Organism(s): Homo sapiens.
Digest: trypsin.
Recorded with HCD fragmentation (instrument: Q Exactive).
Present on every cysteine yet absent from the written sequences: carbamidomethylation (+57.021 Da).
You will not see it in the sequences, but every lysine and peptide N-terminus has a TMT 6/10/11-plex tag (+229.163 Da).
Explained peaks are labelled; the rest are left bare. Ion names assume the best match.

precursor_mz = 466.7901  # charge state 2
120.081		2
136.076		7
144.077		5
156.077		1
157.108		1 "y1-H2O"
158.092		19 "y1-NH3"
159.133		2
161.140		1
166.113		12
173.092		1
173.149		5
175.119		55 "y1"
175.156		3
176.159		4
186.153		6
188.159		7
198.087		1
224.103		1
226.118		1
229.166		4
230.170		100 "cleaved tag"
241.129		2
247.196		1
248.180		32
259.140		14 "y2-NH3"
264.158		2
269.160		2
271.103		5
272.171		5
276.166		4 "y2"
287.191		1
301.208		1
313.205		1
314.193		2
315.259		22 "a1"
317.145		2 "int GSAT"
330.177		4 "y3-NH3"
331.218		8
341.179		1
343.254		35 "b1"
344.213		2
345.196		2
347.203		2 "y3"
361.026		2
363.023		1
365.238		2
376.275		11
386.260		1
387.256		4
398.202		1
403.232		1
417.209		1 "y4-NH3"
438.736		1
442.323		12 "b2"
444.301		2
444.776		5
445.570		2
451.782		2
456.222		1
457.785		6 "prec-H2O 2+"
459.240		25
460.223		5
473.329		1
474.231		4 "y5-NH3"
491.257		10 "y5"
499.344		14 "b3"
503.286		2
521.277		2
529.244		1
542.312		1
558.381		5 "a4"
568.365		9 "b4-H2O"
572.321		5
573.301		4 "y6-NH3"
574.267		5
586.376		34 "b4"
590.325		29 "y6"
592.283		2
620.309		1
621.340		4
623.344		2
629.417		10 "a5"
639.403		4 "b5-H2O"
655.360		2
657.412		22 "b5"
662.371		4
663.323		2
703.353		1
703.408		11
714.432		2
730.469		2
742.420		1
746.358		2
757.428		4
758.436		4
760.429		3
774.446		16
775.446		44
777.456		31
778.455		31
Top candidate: IVGSATR, 99%
Molecular formula: C37[13C]4H74N11[15N]O12
Precursor error: +0.3 ppm
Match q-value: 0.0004
Protein: Y+L amino acid transporter 1 (SLC7A7, Q9UM01)
Measured neutral mass: 931.566 Da